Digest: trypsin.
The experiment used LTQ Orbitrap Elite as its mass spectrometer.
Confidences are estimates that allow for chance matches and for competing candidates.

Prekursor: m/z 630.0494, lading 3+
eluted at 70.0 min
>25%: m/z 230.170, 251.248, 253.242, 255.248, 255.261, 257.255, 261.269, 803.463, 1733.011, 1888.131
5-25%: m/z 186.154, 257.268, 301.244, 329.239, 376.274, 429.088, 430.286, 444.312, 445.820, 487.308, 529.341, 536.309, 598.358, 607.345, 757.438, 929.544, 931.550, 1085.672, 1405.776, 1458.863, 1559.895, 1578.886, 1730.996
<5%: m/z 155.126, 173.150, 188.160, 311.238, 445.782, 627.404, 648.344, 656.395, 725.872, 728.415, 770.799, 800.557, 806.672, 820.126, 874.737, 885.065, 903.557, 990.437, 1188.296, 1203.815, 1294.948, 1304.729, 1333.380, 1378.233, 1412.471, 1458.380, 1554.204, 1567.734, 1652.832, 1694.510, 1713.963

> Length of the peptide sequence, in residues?
It has 12 residues.

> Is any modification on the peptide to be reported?
Yes. Present: a TMT 6/10/11-plex tag on the N-terminus, a TMT 6/10/11-plex tag on K7, carbamidomethylation on C11 and a TMT 6/10/11-plex tag on K12.

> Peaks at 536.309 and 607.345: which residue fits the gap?
It works out to 71.036, which fits alanine (A) (residue mass 71.037).

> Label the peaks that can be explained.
{"y1": 376.274, "y2": 536.309, "y3": 607.345, "y5": 803.463, "y10": 1458.863, "y11": 1559.895, "b1": 329.239, "b2": 430.286, "b3": 487.308, "b6": 728.415, "b7": 1085.672, "a1": 301.244, "precursor": 1888.131, "intact tag": 230.170}

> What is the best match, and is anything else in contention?
1) (tmt)-VTGPSGK(tmt)PVAC(cam)K(tmt) [99%]

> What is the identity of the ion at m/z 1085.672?
m/z 1085.672 is identified as b7, representing the first 7 residues (VTGPSGK), charge 1+.